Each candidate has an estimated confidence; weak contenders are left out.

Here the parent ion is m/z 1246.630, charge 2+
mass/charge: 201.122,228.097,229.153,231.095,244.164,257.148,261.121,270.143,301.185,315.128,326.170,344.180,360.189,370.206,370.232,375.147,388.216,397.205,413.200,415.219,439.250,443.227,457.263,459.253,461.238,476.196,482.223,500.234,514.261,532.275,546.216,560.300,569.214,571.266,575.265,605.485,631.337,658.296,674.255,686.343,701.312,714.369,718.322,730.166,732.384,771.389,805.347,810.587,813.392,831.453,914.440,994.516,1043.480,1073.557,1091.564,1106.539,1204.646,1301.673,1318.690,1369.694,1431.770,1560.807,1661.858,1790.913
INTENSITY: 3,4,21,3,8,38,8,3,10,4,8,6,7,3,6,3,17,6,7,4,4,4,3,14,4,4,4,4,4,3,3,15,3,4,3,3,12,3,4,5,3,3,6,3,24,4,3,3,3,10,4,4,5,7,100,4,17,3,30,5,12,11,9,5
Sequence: IE[+14.0157]LSSSAETEINLPYVTATASGPK [0.90]
Modified residues: methylation on E2
Monoisotopic mass: 2491.2694 Da
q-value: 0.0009
Neutral mass: 2491.245 Da
Order taken from the database: I1-E2, S5-A7, T17-A18, P23-K24
Ion assignments:
m/z 201.122: internal LS
m/z 229.153: a2
m/z 231.095: internal ET
m/z 244.164: y2
m/z 257.148: b2
m/z 261.121: internal PY
m/z 301.185: y3
m/z 326.170: internal E[+14.0157]LS-H2O
m/z 344.180: internal E[+14.0157]LS
m/z 360.189: internal PYV
m/z 370.206: y4-H2O
m/z 370.232: b3
m/z 375.147: internal SSAE
m/z 388.216: y4
m/z 439.250: b4-H2O
m/z 457.263: b4
m/z 459.253: y5
m/z 461.238: internal PYVT
m/z 532.275: internal PYVTA
m/z 560.300: y6
m/z 714.369: y8-H2O
m/z 732.384: y8
m/z 813.392: b8-H2O
m/z 831.453: y9
m/z 914.440: b9-H2O
m/z 994.516: y10
m/z 1043.480: b10-H2O
m/z 1073.557: y11-H2O
m/z 1091.564: y11
m/z 1204.646: y12
m/z 1301.673: y13-NH3
m/z 1318.690: y13
m/z 1431.770: y14
m/z 1560.807: y15
m/z 1661.858: y16
m/z 1790.913: y17

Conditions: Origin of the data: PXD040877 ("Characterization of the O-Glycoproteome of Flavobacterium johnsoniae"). The origin of the sample is Flavobacterium johnsoniae UW101. Experimental condition: strain: UW101; material: soluble fraction; extract: SDS-PAGE gel bands, trypsin digest. The sample was digested using trypsin. Instrument used: Orbitrap Fusion Lumos.